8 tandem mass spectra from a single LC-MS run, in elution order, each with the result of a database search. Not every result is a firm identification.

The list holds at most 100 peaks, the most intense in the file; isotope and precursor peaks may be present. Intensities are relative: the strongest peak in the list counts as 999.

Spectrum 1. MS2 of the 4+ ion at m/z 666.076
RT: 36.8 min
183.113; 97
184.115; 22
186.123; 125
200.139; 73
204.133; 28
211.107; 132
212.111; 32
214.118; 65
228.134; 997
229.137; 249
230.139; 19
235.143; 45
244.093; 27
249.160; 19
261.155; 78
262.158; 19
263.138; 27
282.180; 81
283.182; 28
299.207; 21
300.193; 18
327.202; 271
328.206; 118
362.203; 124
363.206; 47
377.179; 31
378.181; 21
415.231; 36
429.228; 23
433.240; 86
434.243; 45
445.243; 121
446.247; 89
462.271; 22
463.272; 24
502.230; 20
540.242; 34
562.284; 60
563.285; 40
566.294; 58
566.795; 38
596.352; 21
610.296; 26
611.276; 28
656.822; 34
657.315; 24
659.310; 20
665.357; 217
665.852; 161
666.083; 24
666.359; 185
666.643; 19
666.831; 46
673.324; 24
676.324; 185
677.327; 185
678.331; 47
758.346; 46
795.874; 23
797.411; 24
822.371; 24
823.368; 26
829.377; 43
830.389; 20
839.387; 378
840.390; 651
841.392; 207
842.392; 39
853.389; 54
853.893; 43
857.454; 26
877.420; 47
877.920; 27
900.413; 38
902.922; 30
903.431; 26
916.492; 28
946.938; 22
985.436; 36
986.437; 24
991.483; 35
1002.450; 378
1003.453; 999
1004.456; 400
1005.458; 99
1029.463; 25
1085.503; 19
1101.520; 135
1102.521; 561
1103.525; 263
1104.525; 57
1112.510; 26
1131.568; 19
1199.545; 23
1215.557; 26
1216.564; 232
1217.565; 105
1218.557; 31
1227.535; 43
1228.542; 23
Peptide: unidentified

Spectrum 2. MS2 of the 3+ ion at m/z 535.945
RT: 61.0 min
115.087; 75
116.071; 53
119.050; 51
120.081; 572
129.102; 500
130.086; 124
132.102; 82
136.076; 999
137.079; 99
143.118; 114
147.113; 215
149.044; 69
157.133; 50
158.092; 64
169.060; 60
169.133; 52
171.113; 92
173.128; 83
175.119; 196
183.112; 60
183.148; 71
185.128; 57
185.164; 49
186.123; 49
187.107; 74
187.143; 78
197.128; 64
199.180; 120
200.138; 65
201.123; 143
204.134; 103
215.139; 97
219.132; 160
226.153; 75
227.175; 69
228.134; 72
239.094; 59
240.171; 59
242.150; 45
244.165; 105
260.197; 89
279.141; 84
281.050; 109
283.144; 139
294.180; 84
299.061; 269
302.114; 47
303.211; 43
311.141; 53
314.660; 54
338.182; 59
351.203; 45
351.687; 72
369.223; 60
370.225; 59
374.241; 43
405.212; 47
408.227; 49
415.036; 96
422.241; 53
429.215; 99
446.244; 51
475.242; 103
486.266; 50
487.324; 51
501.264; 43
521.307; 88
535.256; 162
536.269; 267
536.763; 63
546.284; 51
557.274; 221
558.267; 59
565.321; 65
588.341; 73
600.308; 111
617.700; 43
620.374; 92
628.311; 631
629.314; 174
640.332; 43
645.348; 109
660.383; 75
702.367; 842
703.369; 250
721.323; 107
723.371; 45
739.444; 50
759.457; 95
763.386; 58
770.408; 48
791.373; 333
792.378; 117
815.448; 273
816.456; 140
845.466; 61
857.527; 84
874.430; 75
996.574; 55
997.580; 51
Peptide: M(ox)T(-h2o)VVQAYIGGIHYR
Match confidence: fairly high, 85%
Peak identities: 175.119: y1, 338.182: y2, 475.242: y3, 645.348: y5, 702.367: y6, 351.687: y6 2+, 815.448: y7, 408.227: y7 2+, 429.215: b4, 557.274: b5, 628.311: b6, 791.373: b7, 158.092: y1-NH3, 314.660: y5-NH3 2+, 228.134: internal IGG, 405.212: internal AYIG, 136.076: Imm-Y, 137.079: Imm-Y isotope, 629.314: b6 isotope, 703.369: y6 isotope, 792.378: b7 isotope, 816.456: y7 isotope

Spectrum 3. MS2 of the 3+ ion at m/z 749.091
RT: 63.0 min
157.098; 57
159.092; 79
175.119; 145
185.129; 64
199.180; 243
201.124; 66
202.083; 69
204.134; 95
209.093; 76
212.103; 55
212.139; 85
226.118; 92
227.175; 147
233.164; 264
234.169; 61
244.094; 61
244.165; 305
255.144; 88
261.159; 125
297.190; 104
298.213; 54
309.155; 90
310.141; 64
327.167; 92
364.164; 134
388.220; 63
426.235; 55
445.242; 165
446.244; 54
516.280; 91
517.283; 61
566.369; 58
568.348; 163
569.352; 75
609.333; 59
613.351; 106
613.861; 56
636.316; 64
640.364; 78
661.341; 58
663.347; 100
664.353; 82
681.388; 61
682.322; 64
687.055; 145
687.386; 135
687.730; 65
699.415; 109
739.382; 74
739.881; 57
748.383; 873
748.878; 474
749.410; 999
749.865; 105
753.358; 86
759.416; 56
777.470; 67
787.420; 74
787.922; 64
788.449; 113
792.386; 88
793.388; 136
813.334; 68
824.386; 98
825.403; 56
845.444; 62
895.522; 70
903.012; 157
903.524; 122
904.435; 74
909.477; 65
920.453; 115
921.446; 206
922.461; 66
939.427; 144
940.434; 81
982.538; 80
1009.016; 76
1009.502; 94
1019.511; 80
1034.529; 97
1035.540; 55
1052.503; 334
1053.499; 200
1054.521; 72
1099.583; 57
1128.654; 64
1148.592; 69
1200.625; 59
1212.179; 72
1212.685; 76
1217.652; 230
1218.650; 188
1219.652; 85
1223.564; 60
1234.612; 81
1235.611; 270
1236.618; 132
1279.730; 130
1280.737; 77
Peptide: VSPRAASPAKPSSLDLVPNLPK as its M+1 isotope
Match confidence: very low, 30%
Peak identities: 244.165: y2, 568.348: y5, 895.522: y8, 1279.730: y12, 640.364: y12 2+, 788.449: y15 2+, 903.012: y18 2+, 569.352: y5 isotope, 1280.737: y12 isotope

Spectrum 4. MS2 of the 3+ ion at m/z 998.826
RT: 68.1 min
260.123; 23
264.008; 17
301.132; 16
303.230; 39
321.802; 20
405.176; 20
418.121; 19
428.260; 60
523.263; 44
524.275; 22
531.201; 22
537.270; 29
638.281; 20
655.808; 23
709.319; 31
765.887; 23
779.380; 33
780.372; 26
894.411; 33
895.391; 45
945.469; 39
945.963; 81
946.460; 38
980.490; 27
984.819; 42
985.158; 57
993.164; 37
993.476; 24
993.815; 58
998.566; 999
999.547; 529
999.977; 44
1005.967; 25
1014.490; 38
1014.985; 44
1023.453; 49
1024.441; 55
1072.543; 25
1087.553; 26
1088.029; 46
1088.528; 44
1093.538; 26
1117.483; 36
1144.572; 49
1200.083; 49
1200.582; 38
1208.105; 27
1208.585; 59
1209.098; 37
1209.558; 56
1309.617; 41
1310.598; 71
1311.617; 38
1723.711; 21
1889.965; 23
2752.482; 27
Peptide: TGTYRQLFHPEQLITGKEDAAN(deam)NYAR
Match confidence: fairly high, 95%
Peak identities: 523.263: y4, 638.281: y5, 709.319: y6, 780.372: y7, 895.391: y8, 1024.441: y9, 1209.558: y11, 1310.598: y12, 655.808: y12 2+, 945.963: y17 2+, 1014.490: y18 2+, 1088.029: y19 2+, 1144.572: y20 2+, 1208.585: y21 2+, 260.123: b3, 1005.967: y18-NH3 2+, 1200.083: y21-NH3 2+, 405.176: b4-H2O, 1087.553: b9-NH3, 993.164: p-NH3 3+, 946.460: y17 2+ isotope, 1014.985: y18 2+ isotope, 1088.528: y19 2+ isotope, 1200.582: y21-NH3 2+ isotope

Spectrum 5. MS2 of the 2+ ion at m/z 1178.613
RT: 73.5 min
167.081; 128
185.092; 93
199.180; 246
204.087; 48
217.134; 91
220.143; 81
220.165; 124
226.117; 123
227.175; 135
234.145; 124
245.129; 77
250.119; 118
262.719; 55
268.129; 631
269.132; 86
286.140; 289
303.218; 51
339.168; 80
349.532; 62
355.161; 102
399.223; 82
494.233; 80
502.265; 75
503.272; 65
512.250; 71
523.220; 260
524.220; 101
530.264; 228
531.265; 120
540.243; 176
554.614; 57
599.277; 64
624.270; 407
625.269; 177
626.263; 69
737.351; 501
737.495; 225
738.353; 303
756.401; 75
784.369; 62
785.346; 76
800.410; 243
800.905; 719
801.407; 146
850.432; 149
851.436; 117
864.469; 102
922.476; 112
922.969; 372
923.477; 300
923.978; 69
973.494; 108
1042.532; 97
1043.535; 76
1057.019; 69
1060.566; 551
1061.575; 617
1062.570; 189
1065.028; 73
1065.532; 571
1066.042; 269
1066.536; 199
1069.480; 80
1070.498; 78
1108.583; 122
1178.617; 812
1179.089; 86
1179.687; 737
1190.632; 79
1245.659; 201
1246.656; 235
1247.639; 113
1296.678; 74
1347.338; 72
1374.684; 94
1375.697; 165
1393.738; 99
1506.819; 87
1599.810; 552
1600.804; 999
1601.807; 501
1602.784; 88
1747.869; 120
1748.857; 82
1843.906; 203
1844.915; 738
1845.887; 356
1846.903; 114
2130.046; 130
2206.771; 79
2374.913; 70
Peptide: IIPSTPFPQEGQ(deam)PLILTC(cam)ESK
Match confidence: low, 55%
Alternative assignments: IIPSTPFPQ(deam)EGQPLILTC(cam)ESK (very low, 35%)
Peak identities (top candidate): 234.145: y2, 523.220: y4, 624.270: y5, 737.351: y6, 850.432: y7, 1060.566: y9, 1246.656: y11, 1375.697: y12, 1600.804: y14, 800.905: y14 2+, 1747.869: y15, 1844.915: y16, 922.969: y16 2+, 973.494: y17 2+, 2130.046: y19, 1065.532: y19 2+, 227.175: b2, 1296.678: b12, 1506.819: b14, 1057.019: y19-NH3 2+, 199.180: a2, 1178.617: p 2+, 167.081: internal PS-H2O, 185.092: internal PS, 217.134: internal PF-CO, 245.129: internal PF, 268.129: internal PST-H2O, 286.140: internal PST, 355.161: internal PQE, 399.223: internal IPST, 530.264: internal PSTPF, 269.132: internal PST-H2O isotope, 524.220: y4 isotope, 531.265: internal PSTPF isotope, 625.269: y5 isotope, 738.353: y6 isotope, 801.407: y14 2+ isotope, 851.436: y7 isotope, 923.477: y16 2+ isotope, 923.978: y16 2+ 2nd isotope, 1061.575: y9 isotope, 1062.570: y9 2nd isotope, 1066.042: y19 2+ isotope, 1066.536: y19 2+ 2nd isotope, 1601.807: y14 isotope

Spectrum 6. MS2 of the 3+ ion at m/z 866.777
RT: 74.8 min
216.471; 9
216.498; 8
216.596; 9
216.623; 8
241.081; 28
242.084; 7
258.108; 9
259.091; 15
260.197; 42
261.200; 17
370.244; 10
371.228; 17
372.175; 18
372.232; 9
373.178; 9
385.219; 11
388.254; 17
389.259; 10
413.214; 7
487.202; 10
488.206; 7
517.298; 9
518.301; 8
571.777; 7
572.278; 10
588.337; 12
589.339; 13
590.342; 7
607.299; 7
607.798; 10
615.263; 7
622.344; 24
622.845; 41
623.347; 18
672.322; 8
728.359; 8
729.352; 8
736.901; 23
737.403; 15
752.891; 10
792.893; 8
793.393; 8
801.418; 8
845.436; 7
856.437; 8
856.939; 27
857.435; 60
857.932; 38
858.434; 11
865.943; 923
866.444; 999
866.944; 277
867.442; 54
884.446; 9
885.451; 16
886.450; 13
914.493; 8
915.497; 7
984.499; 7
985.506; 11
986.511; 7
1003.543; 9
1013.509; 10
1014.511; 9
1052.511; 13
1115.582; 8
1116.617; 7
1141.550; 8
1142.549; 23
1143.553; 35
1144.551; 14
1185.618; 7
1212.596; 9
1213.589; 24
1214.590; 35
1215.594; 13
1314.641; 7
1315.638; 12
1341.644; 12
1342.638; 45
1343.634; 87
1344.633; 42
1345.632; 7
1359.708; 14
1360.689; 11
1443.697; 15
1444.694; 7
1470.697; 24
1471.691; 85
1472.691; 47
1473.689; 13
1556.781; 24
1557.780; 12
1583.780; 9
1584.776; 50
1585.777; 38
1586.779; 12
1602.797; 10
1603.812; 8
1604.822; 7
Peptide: no peptide assigned

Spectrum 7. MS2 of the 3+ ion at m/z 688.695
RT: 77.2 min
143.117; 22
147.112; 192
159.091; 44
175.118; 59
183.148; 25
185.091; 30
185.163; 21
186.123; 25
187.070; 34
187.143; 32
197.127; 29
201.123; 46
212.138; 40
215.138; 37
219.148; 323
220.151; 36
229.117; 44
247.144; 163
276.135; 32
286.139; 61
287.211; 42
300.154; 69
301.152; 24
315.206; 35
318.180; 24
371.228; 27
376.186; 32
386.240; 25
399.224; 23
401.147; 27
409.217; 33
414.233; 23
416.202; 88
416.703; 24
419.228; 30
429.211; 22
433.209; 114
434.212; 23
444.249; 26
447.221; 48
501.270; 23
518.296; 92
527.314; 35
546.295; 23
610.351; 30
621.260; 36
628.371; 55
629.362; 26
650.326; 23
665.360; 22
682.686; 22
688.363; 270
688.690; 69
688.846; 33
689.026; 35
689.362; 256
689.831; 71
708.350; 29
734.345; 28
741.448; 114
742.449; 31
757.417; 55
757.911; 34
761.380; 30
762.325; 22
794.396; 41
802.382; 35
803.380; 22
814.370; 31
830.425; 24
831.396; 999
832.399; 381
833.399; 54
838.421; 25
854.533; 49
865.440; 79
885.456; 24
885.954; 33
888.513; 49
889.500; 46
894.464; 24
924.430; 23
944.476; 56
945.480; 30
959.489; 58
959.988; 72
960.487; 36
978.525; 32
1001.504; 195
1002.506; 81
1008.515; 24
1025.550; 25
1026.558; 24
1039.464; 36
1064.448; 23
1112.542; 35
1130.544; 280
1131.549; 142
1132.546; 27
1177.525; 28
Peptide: KGDILTLLNSTNKDWW(diox)K
Match confidence: medium, 65%
Alternative assignments: KGDILTLLNSTNKDW(diox)WK (very low, 15%)
Peak identities (top candidate): 147.112: y1, 276.135: y3 2+, 186.123: b2, 301.152: b3, 414.233: b4, 527.314: b5, 628.371: b6, 741.448: b7, 371.228: b7 2+, 854.533: b8, 757.417: b14 2+, 959.489: b16 2+, 610.351: b6-H2O, 386.240: a4, 682.686: p-H2O 3+, 688.690: p 3+, 159.091: Imm-W, 689.026: p 3+ isotope, 742.449: b7 isotope, 959.988: b16 2+ isotope, 960.487: b16 2+ 2nd isotope

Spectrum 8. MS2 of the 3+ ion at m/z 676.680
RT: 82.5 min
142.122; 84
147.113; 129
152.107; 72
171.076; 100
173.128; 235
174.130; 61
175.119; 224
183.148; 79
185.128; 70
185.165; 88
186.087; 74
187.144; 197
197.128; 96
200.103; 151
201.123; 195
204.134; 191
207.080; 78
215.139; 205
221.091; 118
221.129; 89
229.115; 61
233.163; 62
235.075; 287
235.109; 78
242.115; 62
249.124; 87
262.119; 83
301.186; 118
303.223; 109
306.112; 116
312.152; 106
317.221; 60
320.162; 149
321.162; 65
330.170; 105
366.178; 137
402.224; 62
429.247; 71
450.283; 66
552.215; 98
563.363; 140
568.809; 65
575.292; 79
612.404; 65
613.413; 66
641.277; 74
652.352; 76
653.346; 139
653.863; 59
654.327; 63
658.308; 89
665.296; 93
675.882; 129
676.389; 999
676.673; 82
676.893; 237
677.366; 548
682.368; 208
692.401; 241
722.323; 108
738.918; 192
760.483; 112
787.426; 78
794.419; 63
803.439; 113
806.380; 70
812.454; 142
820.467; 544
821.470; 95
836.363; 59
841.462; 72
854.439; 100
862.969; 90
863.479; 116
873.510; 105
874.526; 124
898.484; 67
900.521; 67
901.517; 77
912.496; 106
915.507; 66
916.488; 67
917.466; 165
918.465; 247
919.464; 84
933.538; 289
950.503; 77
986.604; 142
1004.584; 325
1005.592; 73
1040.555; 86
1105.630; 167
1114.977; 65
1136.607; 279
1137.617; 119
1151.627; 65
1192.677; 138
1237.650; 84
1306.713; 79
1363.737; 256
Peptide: M(ox)SS(-h2o)TFIGNSTAIQELFKR
Match confidence: medium, 80%
Alternative assignments: M(ox)SST(-h2o)FIGNSTAIQELFKR (very low, 5%)
Peak identities (top candidate): 175.119: y1, 450.283: y3, 563.363: y4, 692.401: y5, 820.467: y6, 933.538: y7, 1004.584: y8, 1105.630: y9, 1192.677: y10, 1306.713: y11, 653.863: y11 2+, 1363.737: y12, 682.368: y12 2+, 738.918: y13 2+, 812.454: y14 2+, 862.969: y15 2+, 235.075: b2, 552.215: b5, 665.296: b6, 722.323: b7, 836.363: b8, 803.439: y6-NH3, 402.224: y6-NH3 2+, 171.076: b2-CH4SO, 918.465: b17-H2O 2+, 207.080: a2, 821.470: y6 isotope, 1005.592: y8 isotope

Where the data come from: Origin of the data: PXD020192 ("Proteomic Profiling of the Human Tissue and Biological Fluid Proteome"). Sample origin: Homo sapiens. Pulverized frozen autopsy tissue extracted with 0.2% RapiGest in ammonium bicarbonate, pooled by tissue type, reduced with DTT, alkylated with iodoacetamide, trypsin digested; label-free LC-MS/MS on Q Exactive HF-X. Sample conditions: material: frontal cortex; clinical group: normal. Digestion: trypsin. Peptides were fragmented with HCD.